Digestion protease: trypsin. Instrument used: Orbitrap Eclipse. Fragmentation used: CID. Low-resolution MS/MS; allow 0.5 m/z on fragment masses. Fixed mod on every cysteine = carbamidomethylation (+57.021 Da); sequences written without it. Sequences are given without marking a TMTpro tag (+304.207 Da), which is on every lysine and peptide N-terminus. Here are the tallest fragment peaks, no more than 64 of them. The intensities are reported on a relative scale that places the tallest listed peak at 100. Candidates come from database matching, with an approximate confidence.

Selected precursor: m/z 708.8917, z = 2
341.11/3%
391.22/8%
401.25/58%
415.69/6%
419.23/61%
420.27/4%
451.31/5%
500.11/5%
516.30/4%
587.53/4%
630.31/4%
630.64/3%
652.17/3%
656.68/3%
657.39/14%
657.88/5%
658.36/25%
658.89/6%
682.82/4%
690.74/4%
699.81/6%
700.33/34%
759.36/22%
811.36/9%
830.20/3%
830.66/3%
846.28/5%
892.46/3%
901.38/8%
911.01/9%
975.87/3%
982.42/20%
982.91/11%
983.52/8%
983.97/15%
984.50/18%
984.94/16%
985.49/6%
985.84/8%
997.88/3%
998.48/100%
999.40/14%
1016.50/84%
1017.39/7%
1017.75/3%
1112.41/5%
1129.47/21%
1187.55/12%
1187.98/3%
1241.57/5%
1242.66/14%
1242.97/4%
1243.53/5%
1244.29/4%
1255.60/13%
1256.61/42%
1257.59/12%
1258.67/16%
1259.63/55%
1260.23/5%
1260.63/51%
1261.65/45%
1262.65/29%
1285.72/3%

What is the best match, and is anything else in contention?
NPNEAADIIR, 0.99

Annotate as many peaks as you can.
391.22 a1, 401.25 y3, 419.23 b1, 420.27 b1 iso1, 630.31 b3, 658.36 y6, 700.33 prec-H2O²⁺, 759.36 b4, 901.38 y8 or b6, 998.48 y9, 1016.50 b7, 1017.39 b7 iso1, 1129.47 b8, 1242.66 b9

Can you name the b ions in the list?
b1, b3, b4, b7, b8 and b9.

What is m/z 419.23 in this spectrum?
The identity of the m/z 419.23 peak is b1: the first residue (N), charge 1+.